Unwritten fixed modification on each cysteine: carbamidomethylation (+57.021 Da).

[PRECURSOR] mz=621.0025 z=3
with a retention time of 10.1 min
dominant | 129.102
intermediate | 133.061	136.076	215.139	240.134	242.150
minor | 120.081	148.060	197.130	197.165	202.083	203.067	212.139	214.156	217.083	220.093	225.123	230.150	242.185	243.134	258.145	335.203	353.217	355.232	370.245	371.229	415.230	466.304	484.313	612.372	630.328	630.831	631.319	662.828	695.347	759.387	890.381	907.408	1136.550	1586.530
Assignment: not identified
Precursor neutral mass: 1859.986 Da

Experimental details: The specimen is from Medicago x varia. Peptides analyzed as is, no protease digest.